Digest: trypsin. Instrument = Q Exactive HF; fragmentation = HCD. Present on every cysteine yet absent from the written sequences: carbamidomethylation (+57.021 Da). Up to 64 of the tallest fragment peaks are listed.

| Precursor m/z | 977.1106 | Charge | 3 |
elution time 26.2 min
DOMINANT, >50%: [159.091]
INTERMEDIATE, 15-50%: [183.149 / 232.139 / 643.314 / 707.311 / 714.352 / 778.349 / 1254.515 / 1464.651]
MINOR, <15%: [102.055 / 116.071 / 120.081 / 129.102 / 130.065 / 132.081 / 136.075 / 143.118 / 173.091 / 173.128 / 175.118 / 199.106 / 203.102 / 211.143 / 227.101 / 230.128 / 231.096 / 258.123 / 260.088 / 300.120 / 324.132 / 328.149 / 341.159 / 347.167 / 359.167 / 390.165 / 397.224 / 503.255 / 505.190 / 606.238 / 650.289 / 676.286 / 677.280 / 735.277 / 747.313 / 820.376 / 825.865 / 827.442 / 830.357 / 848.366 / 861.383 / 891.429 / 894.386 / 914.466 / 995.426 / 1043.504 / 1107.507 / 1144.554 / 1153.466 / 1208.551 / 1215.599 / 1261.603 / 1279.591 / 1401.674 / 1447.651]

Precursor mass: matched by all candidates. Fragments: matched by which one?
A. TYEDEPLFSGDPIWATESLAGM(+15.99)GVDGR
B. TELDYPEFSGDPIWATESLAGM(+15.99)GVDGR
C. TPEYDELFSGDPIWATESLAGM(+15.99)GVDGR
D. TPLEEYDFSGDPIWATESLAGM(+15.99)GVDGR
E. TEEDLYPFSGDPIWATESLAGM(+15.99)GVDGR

Option C. Matched ions (b and y): 16 for A, 16 for B, 19 for C, 16 for D and 16 for E.

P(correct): 0.99
Matched peaks: E immonium at 102.055; F immonium at 120.081; Y immonium at 136.075; W immonium at 159.091; int AT at 173.091; y1 at 175.118; int PI-CO at 183.149; b2 at 199.106; int TE-CO at 203.102; int PI at 211.143; int PE at 227.101; int WA-CO at 230.128; int TE at 231.096; y2 at 232.139; int WA at 258.123; int SGD at 260.088; b3 at 328.149; int WAT-H2O at 341.159; y3 at 347.167; int WAT at 359.167; int PEY at 390.165; int PIW at 397.224; y5 at 503.255; int PEYD at 505.190; b5 at 606.238; y7-CH4SO at 643.314; y6 at 650.289; y7 at 707.311; y8-CH4SO at 714.352; b6 at 735.277; int PEYDEL at 747.313; y8 at 778.349; b7-H2O at 830.357; b7 at 848.366; y9 at 891.429; y10-CH4SO at 914.466; b8 at 995.426; y11-CH4SO at 1043.504; y11 at 1107.507; y12-CH4SO at 1144.554; y12 at 1208.551; y13-CH4SO at 1215.599; b11 at 1254.515; y13 at 1279.591; y14-CH4SO at 1401.674; y14-H2O at 1447.651; b13 at 1464.651